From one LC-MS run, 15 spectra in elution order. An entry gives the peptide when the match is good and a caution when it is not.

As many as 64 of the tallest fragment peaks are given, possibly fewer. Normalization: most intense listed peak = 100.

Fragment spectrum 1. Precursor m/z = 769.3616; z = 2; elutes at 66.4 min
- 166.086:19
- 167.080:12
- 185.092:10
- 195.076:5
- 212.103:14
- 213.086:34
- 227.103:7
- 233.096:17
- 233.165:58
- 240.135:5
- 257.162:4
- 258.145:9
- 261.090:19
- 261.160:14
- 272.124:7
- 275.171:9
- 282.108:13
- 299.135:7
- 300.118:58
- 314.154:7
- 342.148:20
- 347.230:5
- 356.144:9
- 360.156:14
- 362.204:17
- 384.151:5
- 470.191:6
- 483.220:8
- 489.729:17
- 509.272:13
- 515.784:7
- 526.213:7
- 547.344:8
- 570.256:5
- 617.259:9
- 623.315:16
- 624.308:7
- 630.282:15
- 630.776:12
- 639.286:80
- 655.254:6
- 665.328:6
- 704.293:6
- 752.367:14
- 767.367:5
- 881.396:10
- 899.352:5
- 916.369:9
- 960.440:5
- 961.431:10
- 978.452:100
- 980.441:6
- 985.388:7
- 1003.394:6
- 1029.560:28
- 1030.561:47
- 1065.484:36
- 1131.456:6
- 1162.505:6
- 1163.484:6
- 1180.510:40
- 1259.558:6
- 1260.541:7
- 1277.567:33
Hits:
- IFPN(+0.98)SPEENFSQK [near certain, 99%]
Calculated monoisotopic mass: 1536.7096 Da; Precursor error: -0.6 ppm; Observed mass: 1536.709 Da
Identified fragments:
internal SP-18 167.080
internal SP 185.092
internal PN(+0.98) 213.086
internal PE 227.103
a2 233.165
y2-18 257.162
y2-17 258.145
b2 261.160
y2 275.171
internal PN(+0.98)S-18 282.108
internal PN(+0.98)S 300.118
internal PEE 356.144
internal FPN(+0.98) 360.156
y3 362.204
internal PEEN 470.191
y8^2+ 489.729
y4 509.272
internal PN(+0.98)SPE 526.213
internal PEENF 617.259
y5 623.315
y11-18^2+ 630.282
y11-17^2+ 630.776
y11^2+ 639.286
internal PN(+0.98)SPEE 655.254
internal PEENFS 704.293
y7 881.396
y8-18 960.440
y8-17 961.431
y8 978.452
y9 1065.484
y10-18 1162.505
y10-17 1163.484
y10 1180.510
y11-18 1259.558
y11-17 1260.541
y11 1277.567

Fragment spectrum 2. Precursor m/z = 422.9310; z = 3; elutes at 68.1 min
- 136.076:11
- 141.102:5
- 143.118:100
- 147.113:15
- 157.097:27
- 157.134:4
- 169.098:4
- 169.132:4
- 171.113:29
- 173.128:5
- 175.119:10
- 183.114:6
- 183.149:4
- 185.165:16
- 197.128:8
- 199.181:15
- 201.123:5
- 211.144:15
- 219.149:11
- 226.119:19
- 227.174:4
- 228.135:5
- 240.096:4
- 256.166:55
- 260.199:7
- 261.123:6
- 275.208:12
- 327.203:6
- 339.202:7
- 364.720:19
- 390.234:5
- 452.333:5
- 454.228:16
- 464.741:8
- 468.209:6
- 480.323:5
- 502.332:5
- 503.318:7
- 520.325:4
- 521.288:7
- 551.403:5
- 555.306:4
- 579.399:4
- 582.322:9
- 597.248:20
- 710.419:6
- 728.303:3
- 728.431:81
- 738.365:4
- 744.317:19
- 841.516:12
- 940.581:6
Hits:
- AVGVVIPQLN(+0.98)KK [near certain, 98%]
Calculated monoisotopic mass: 1265.7707 Da; Precursor error: +0.4 ppm; Observed mass: 1265.771 Da
Identified fragments:
a2 143.118
y1 147.113
internal VG 157.097
b2 171.113
internal IP-28 183.149
internal IP 211.144
internal PQ 226.119
b3 228.135
internal VGV 256.166
y2 275.208
b4 327.203
internal IPQ 339.202
y6^2+ 364.720
y3 390.234
internal PQLN(+0.98) 454.228
y4 503.318
y9^2+ 520.325
internal PQLN(+0.98)K 582.322
y6 728.431
y7 841.516
y8 940.581

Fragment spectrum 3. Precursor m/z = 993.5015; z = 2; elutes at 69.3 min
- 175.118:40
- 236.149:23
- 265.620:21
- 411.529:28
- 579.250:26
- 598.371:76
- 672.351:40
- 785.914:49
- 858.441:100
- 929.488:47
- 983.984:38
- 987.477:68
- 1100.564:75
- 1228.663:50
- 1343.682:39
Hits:
- ELGN(+0.98)NLDKLEGQAEVAQR via the M+1 peak [very likely, 85%]
- ELGNN(+0.98)LDKLEGQAEVAQR via the M+1 peak [long shot, 5%]
Calculated monoisotopic mass: 1983.9861 Da; Observed mass: 1984.988 Da (M+1 peak)
Identified fragments (top candidate):
y1 175.118
y12^2+ 672.351
y14^2+ 785.914
y8 858.441
p-18^2+ 983.984
y9 987.477
y10 1100.564
y11 1228.663
y12 1343.682

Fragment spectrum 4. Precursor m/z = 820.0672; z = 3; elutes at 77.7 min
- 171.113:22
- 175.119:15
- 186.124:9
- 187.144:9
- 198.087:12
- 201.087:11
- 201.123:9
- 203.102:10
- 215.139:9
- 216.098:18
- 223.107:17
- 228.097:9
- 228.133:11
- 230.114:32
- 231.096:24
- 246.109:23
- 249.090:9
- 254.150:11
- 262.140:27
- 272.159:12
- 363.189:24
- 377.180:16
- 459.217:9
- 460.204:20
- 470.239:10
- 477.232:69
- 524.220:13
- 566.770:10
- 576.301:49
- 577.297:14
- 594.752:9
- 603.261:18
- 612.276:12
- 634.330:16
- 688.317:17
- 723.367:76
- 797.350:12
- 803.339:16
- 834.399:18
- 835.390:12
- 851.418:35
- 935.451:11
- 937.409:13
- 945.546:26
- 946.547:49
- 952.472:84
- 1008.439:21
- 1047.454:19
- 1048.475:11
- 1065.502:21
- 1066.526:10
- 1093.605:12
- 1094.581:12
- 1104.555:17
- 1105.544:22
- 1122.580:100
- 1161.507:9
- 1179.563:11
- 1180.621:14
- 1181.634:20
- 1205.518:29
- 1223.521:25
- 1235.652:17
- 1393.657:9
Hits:
- SASYDNK(+57.02)GGAGGTIGLTQFVNTDK [likely, 65%]
Observed mass: 2457.180 Da
Identified fragments:
internal IG 171.113
internal TI-28 187.144
internal NT-18 198.087
internal TI 215.139
internal NT 216.098
b3-18 228.097
y4-18^2+ 230.114
b3 246.109
internal GTI-18 254.150
y2 262.140
internal GTI 272.159
y3 363.189
internal TQF 377.180
y4-18 459.217
y4-17 460.204
y4 477.232
b11-18^2+ 524.220
y5 576.301
b13-18^2+ 603.261
b13^2+ 612.276
b15-18^2+ 688.317
y6 723.367
y7-17 834.399
y7 851.418
y8-17 935.451
b9 937.409
y8 952.472
b10 1008.439
b11-18 1047.454
y10-18 1104.555
y10-17 1105.544
y10 1122.580
b13-18 1205.518
b13 1223.521
y11 1235.652
b15 1393.657

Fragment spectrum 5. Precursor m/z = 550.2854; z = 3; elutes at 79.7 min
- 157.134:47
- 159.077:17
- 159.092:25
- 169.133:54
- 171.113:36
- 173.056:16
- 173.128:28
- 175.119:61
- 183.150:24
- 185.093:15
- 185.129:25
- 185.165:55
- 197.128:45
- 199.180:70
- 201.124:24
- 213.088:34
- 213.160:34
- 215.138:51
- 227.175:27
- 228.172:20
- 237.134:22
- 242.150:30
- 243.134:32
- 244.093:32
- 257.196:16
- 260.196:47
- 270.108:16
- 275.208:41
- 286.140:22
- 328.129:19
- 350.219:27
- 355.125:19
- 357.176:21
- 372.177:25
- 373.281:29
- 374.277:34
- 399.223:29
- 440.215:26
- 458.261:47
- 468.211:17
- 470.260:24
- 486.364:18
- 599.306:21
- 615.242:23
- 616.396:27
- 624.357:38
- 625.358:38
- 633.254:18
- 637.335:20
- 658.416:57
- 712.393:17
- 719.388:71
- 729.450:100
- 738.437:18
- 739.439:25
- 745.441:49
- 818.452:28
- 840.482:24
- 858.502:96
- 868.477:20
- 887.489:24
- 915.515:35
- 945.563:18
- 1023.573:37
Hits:
- GTEFES(-18.01)ASLEEIVKK [long shot, 15%]
- GTEFE(-18.01)SASLEEIVKK [long shot, 10%]
- GTE(-18.01)FESASLEEIVKK [long shot, 5%]
Same sequence; the site is what is uncertain.
Observed mass: 1647.834 Da
Identified fragments (top candidate):
b2 159.077
y2-18 257.196
b3-18 270.108
y2 275.208
y3 374.277
b6-18 615.242
y5 616.396
b6 633.254
y6 745.441
y8 945.563

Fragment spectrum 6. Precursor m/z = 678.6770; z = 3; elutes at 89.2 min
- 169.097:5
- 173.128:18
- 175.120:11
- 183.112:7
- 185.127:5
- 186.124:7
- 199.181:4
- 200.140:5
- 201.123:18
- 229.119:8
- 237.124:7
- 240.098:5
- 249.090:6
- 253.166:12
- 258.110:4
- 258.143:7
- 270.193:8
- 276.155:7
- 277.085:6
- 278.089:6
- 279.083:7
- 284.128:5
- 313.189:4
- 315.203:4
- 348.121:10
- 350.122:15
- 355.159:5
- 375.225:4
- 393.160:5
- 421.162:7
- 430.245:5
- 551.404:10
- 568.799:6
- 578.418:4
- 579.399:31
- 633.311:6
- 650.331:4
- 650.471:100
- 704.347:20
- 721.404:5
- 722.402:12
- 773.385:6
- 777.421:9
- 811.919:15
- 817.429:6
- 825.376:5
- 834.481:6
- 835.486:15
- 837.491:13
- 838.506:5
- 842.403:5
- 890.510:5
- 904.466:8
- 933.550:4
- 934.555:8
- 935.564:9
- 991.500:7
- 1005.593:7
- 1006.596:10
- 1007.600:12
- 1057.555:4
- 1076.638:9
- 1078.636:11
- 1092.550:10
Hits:
- IN(+0.98)GNLGNSAVTSSLAEEVEK via the M+1 peak [very likely, 85%]
Calculated monoisotopic mass: 2031.9960 Da; Observed mass: 2033.009 Da (M+1 peak)
Identified fragments:
a2 201.123
b2 229.119
a3 258.143
y2 276.155
y3 375.225
y5 633.311
y6 704.347
y7 817.429
b9-17 825.376
b9 842.403
y8 904.466
y9 991.500
y10 1092.550

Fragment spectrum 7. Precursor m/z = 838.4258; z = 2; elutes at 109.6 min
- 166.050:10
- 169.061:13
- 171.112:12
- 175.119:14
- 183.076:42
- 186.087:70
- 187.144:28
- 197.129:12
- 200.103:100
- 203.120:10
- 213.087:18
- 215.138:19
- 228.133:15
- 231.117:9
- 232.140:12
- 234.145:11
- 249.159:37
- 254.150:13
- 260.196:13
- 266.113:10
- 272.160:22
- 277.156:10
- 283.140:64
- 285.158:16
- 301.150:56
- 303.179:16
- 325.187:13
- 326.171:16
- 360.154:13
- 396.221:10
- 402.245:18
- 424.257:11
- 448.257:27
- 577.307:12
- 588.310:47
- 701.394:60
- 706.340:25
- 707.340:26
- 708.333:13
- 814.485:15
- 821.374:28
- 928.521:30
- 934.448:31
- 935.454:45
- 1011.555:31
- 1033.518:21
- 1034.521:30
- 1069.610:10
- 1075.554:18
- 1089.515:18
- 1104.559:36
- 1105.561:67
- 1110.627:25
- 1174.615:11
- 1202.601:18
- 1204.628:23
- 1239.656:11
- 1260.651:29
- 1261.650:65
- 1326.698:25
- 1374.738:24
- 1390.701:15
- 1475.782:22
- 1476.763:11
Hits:
- ANVSEVM(+15.99)NIIGEVAGR via the M+1 peak [near certain, 98%]
Calculated monoisotopic mass: 1673.8407 Da; Observed mass: 1674.837 Da (M+1 peak)
Identified fragments:
b2-17 169.061
y1 175.119
b2 186.087
internal VAG 228.133
y2 232.140
internal NVS-18 283.140
b3 285.158
internal NVS 301.150
y3 303.179
y4 402.245
y6 588.310
y7 701.394
y8 814.485
y9 928.521
y10-64 1011.555
y10 1075.554
y11-64 1110.627
y11 1174.615
y13-64 1326.698
y13 1390.701

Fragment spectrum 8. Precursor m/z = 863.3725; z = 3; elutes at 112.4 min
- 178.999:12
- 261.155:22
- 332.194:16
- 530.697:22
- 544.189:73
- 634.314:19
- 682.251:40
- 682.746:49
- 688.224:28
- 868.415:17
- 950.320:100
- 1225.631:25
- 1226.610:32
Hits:
- M(+15.99)QEEGD(-18.01)FDHFEPIFFSTSNAGGK [long shot, 15%]
- M(+15.99)QE(-18.01)EGDFDHFEPIFFSTSNAGGK [long shot, 10%]
- M(+15.99)QEE(-18.01)GDFDHFEPIFFSTSNAGGK [long shot, 10%]
Same sequence; the site is what is uncertain.
Observed mass: 2587.096 Da
Identified fragments (top candidate):
y3 261.155
y4 332.194
b9^2+ 544.189
y7 634.314
b11^2+ 682.251
b6 688.224
y9 868.415
b8 950.320
y12 1225.631

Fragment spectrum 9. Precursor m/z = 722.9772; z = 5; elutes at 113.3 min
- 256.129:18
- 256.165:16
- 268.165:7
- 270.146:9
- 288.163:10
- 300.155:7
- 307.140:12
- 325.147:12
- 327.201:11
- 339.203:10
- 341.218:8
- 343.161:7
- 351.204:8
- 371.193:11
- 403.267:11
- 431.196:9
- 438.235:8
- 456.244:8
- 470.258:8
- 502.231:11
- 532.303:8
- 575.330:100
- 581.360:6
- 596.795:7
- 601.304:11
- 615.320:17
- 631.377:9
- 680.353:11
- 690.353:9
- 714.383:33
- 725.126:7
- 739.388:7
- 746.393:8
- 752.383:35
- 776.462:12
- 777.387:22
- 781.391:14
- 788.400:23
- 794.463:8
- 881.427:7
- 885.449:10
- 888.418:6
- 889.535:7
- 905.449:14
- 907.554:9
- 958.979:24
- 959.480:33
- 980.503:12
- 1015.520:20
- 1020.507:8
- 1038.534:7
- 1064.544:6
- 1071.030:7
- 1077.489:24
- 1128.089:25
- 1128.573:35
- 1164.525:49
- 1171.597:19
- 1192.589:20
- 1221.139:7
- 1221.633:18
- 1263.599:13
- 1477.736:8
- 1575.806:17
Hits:
- IMEGLAVPASSIVSPQIFGHPGTKPDAYDVEGAKK via the M+1 peak [very likely, 85%]
Calculated monoisotopic mass: 3608.8549 Da; Observed mass: 3609.850 Da (M+1 peak)
Identified fragments:
internal PAS 256.129
internal AVP 268.165
internal EGL 300.155
internal TKP 327.201
internal PQI 339.203
internal GLAV 341.218
internal PASS 343.161
internal EGLA 371.193
y4 403.267
b4 431.196
internal PASSI 456.244
y5 532.303
y11^2+ 596.795
b6 615.320
y6 631.377
internal PQIFGH 680.353
b7 714.383
y7 746.393
y21^3+ 752.383
y22^3+ 781.391
y15^2+ 788.400
y17^2+ 885.449
y18^2+ 958.979
y18^2+ isotope 959.480
y9 980.503
y19^2+ 1015.520
b11-18 1038.534
y20-17^2+ 1071.030
y21^2+ 1128.089
y22^2+ 1171.597
y11 1192.589
y23^2+ 1221.139
y23^2+ isotope 1221.633
y15 1575.806

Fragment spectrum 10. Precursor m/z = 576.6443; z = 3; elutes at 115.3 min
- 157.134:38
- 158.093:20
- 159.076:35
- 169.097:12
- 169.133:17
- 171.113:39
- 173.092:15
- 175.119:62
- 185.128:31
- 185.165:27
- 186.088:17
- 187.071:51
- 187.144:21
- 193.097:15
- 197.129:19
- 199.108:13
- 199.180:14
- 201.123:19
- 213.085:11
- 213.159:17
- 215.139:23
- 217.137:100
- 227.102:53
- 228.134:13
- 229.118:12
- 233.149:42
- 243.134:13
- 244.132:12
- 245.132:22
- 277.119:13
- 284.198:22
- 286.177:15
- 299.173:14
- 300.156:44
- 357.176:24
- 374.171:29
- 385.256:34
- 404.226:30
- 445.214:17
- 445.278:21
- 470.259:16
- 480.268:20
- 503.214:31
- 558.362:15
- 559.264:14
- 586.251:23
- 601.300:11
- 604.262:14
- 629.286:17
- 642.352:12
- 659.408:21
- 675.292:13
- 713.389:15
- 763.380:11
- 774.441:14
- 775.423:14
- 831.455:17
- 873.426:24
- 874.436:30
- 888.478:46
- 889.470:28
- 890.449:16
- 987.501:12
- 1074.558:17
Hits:
- ADILGLAN(+0.98)AGGDTINAIK [very likely, 90%]
Calculated monoisotopic mass: 1726.9101 Da; Precursor error: +0.5 ppm; Observed mass: 1726.911 Da
Identified fragments:
a2 159.076
internal AGG 186.088
b2 187.071
internal ILG 284.198
internal INA 299.173
b3 300.156
internal GLAN(+0.98) 357.176
y4 445.278
b5 470.259
y10^2+ 480.268
y5 558.362
y6 659.408
y7 774.441
y8 831.455
y9 888.478
y11 1074.558

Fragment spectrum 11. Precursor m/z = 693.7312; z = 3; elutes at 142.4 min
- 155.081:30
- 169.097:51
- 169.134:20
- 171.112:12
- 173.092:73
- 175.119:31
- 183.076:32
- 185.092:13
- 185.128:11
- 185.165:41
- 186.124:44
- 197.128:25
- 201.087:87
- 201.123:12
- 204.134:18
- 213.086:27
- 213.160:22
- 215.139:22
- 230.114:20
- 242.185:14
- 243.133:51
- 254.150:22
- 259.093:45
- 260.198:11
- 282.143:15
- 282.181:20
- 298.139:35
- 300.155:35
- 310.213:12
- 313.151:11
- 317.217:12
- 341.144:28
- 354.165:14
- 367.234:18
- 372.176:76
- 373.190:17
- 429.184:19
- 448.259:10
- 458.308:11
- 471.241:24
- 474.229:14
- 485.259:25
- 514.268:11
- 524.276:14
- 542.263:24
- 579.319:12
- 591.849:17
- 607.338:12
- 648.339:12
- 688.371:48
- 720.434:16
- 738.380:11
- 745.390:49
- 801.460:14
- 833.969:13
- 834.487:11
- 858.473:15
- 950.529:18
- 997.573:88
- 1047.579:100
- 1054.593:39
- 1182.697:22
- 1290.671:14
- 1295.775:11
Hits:
- EAVIEEIIKPVLPAEMLK(+57.02) [likely, 75%]
Observed mass: 2078.172 Da
Identified fragments:
a2 173.092
b2-18 183.076
y1-18 186.124
b2 201.087
y1 204.134
b3-18 282.143
internal LPA 282.181
internal PAE 298.139
b3 300.155
internal PVL 310.213
y2 317.217
internal IEE-18 354.165
internal IEE 372.176
y3 448.259
internal VIEE 471.241
internal IEEI 485.259
b5-18 524.276
internal PAEML 542.263
y10^2+ 591.849
y5 648.339
y6 745.390
y14^2+ 833.969
y7 858.473
y9 1054.593
y10 1182.697
y11 1295.775

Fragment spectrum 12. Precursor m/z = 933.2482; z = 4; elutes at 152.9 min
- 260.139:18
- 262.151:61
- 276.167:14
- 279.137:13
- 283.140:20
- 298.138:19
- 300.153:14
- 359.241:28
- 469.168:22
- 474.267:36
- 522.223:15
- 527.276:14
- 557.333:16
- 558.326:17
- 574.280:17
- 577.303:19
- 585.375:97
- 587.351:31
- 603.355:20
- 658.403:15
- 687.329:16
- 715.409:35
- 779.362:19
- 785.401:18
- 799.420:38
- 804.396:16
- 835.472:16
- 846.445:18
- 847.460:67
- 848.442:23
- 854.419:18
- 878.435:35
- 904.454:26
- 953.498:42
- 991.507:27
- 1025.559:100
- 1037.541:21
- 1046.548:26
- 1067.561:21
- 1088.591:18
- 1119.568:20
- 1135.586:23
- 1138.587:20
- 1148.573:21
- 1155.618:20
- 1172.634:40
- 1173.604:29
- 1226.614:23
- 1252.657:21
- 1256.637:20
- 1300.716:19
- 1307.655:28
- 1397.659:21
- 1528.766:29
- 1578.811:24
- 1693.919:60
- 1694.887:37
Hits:
- YISHLNAPGLSVIGAGEPFLPGISIGHN(-17.03)GTIAFGLTR [long shot, 35%]
Observed mass: 3728.964 Da
Identified fragments:
y2 276.167
internal NAP 283.140
b11^2+ 577.303
b7 799.420
y17^2+ 847.460
b8-18 878.435
b9 953.498
b32^3+ 1046.548
b21^2+ 1067.561
b11-18 1135.586
y12 1226.614
b12 1252.657
y16-18 1578.811
y17 1693.919

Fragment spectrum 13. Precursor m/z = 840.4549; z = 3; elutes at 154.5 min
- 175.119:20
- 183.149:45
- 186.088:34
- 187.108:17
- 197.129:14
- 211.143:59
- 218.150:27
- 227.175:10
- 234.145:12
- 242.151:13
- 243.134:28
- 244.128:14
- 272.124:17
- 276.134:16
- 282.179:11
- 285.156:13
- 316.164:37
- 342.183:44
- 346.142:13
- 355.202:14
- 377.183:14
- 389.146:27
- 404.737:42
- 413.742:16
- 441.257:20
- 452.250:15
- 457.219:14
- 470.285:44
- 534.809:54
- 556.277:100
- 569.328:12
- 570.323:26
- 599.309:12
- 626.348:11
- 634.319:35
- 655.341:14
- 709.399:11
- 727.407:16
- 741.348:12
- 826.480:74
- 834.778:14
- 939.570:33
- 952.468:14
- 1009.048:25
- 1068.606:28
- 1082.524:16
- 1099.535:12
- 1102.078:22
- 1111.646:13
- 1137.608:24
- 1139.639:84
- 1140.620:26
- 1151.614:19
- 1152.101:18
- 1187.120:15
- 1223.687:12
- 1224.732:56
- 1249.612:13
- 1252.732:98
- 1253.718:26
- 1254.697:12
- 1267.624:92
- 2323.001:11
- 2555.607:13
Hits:
- RLGAEVTVLEALPAFLGAADEGVAK with a sodium ion in place of a proton (+21.982 Da); the site is not settled [very likely, 90%]
Observed mass: 2518.343 Da
Identified fragments:
internal LP-28 183.149
internal LP 211.143
y2 218.150
internal LGA 242.151
internal LE 243.134
internal ALP 282.179
internal PAF 316.164
b7-18^2+ 355.202
b8-18^2+ 404.737
b8^2+ 413.742
b9^2+ 470.285
b10^2+ 534.809
b11^2+ 570.323
y13^2+ 634.319
b7-18 709.399
b7 727.407
b8 826.480
p-17^3+ 834.778
b9 939.570
y10 952.468
b20^2+ 1009.048
b10 1068.606
y11-17 1082.524
y11 1099.535
b22^2+ 1102.078
a11 1111.646
b11 1139.639
b23^2+ 1151.614
b24^2+ 1187.120
a12 1224.732
y13-18 1249.612
b12 1252.732
y13 1267.624

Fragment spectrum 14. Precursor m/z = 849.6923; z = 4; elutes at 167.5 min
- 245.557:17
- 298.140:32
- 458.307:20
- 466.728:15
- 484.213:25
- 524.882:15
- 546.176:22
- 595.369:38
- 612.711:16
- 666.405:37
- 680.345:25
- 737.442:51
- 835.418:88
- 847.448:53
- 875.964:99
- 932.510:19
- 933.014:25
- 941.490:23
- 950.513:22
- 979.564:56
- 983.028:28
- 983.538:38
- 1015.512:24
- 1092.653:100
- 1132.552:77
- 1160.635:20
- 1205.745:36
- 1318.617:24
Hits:
- LSEKYDVPAEWLTLGN(+0.98)GSNDILELAAHALVR [likely, 75%]
- LSEKYDVPAEWLTLGNGSN(+0.98)DILELAAHALVR [long shot, 10%]
Same sequence; the site is what is uncertain.
Observed mass: 3394.740 Da
Identified fragments (top candidate):
internal PAE 298.140
y4 458.307
y5 595.369
y6 666.405
y7 737.442
b7 835.418
y16^2+ 847.448
y17^2+ 875.964
y18^2+ 932.510
y18^2+ isotope 933.014
y9 979.564
y19^2+ 983.028
y19^2+ isotope 983.538
y10 1092.653
b10 1132.552
y11 1205.745
b11 1318.617

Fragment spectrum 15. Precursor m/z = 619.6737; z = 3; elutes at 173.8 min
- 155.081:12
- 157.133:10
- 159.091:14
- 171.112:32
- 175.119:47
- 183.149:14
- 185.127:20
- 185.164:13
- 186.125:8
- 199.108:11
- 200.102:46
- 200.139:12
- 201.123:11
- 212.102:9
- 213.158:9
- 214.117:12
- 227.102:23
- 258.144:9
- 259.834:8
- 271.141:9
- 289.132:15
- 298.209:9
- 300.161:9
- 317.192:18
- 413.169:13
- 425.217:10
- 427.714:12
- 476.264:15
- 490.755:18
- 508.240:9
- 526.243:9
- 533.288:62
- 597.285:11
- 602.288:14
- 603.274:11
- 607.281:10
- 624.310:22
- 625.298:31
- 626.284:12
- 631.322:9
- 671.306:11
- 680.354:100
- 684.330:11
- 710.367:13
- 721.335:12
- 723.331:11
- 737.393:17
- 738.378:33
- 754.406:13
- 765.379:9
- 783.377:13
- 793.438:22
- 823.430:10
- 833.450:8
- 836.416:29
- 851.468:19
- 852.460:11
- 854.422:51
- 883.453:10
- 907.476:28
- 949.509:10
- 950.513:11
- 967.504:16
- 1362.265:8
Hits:
- NPNVQ(+0.98)AILVNIFGGIMR [toss-up, 45%]
- NPN(+0.98)VQAILVNIFGGIMR [long shot, 25%]
- N(+0.98)PNVQAILVNIFGGIMR [long shot, 15%]
Same sequence; the site is what is uncertain.
Observed mass: 1855.999 Da
Identified fragments (top candidate):
y1 175.119
b2 212.102
y2-17 289.132
b4 425.217
y4 476.264
y5 533.288
b6-18 607.281
b6 625.298
y6 680.354
b7 738.378
y7 793.438
b8-18 833.450
b8 851.468
y8 907.476
b9 950.513

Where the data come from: Biological source: Cupriavidus metallidurans CH34. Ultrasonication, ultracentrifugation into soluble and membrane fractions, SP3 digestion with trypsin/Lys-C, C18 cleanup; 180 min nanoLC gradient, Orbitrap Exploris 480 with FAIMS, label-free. The sample: medium: Tris-buffered mineral salt medium with sodium gluconate. The protease used was trypsin. Acquisition: HCD on Orbitrap Exploris 480.